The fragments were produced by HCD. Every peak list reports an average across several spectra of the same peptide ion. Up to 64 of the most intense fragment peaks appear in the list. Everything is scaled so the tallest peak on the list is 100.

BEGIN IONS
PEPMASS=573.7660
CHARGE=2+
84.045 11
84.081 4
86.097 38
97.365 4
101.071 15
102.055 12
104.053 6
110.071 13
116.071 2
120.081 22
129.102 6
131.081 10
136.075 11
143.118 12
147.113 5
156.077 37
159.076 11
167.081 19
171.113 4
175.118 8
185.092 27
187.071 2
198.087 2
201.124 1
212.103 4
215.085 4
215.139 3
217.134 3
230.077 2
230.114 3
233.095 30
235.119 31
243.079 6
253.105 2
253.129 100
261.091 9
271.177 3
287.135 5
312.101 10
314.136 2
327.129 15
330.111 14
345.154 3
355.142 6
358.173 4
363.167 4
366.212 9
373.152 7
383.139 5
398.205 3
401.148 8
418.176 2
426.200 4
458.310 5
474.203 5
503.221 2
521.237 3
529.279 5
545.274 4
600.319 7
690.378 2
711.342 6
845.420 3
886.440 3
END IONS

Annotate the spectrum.
y2 = 253.129, imm(L/I) = 86.097, y1 = 156.077, y2-H2O = 235.119, a2 = 233.095, imm(Q) = 101.071, b3-H2O = 330.111, imm(H) = 110.071, a1 = 102.055, imm(Y) = 136.075, imm(E-H2O) = 84.045, internal-SA = 159.076, internal-SA-CO = 131.081, b2 = 261.091, y3 = 366.212, b4-H2O = 401.148, y5 = 600.319, b2-H2O = 243.079, imm(M) = 104.053, y6-NH3 = 711.342, internal-SAQ = 287.135, y4 = 529.279, internal-QAY = 363.167, internal-SAQA = 358.173, y8 = 886.440, internal-MSAQ = 418.176

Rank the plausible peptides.
EMSAQAYLPH
Match probability: 99%